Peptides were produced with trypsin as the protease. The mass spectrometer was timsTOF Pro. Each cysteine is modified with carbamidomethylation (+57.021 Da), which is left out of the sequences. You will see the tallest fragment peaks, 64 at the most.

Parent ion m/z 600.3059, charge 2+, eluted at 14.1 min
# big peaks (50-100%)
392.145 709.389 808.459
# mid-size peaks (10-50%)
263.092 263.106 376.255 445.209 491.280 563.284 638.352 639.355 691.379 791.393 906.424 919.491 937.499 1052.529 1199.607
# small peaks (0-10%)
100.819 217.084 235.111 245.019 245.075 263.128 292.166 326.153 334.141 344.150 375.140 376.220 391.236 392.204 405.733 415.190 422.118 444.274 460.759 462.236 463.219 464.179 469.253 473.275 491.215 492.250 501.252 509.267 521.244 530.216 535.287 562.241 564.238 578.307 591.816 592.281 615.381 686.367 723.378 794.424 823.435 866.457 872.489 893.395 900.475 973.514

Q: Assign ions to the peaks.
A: internal-DE-CO 217.084, a2+ 235.111, internal-DE 245.075, b2+ 263.106, internal-AFD 334.141, y3+ 376.255, b3+ 392.145, internal-AFDK 462.236, a4+ 463.219, y8++ 469.253, y4-H2O+ 473.275, b4+ 491.215, y4+ 491.280, y5+ 638.352, y6-H2O+ 691.379, y6+ 709.389, y7+ 808.459, y8-H2O+ 919.491, y8+ 937.499, y9+ 1052.529

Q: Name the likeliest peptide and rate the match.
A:
- FDEVAFDKTK - very strong, 99%

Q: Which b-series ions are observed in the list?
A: b2, b3 and b4.